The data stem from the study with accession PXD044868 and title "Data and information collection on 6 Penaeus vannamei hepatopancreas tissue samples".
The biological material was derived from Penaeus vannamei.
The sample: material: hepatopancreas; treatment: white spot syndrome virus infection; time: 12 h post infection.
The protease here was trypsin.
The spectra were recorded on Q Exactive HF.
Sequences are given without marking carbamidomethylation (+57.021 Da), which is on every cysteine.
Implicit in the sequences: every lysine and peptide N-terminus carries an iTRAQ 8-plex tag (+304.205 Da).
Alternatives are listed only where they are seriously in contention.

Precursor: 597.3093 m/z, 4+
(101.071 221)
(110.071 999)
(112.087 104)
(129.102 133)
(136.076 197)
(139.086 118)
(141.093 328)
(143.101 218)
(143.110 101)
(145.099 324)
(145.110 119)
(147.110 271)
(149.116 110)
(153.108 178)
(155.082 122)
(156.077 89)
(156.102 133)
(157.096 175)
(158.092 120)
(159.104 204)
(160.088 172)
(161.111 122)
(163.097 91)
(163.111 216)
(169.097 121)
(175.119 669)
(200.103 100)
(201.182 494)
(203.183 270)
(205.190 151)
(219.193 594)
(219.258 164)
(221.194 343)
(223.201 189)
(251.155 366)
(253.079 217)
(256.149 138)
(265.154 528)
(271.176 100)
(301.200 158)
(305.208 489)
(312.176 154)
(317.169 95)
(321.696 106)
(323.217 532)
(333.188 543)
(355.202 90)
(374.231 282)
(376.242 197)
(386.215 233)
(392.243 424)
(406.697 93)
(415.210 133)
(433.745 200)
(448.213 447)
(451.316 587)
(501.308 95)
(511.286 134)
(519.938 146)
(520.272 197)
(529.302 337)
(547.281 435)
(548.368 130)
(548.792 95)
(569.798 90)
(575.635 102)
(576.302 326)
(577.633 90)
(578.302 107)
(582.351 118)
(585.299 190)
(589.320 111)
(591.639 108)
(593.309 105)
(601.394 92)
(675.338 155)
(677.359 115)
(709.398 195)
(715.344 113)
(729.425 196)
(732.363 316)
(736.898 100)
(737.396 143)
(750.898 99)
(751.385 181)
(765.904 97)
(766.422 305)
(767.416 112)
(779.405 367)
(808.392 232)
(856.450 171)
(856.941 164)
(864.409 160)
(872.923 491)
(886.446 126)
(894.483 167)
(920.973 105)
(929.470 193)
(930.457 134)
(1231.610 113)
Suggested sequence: SHLENNRPTFGPGQVDSAR, 99%
Modified residues: only the fixed ones; Elemental formula: C94[13C]7H160N33[15N]O33; Error: -0.5 ppm; Explained intensity: 42%; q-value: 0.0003; Protein match: 26S proteasome non-ATPase regulatory subunit 2 (C7M84_001761, A0A3R7N7T1); Position in protein: 336-354; Organism: Penaeus vannamei; Measured neutral mass: 2385.208 Da; Residues the ladder does not order: N6-R7, P8-T9, S17-A18
Peaks accounted for:
175.119,y1
333.188,y3
448.213,y4
547.281,y5
675.338,y6
732.363,y7
415.210,y8^2
886.446,y9
1231.610,y12
751.385,y14^2
808.392,y15^2
872.923,y16^2
929.470,y17^2
392.243,b1
529.302,b2
265.154,b2^2
321.696,b3^2
386.215,b4^2
578.302,b7^2
677.359,b9^2
750.898,b10^2
779.405,b11^2
519.938,b11^3
856.450,b13^2
158.092,y1-NH3
715.344,y7-NH3
406.697,y8-NH3^2
864.409,y16-NH3^2
511.286,b2-H2O
256.149,b2-H2O^2
569.798,b7-NH3^2
501.308,a2
101.071,immonium Q
110.071,immonium H
112.087,immonium R-NH3
520.272,b11^3 isotope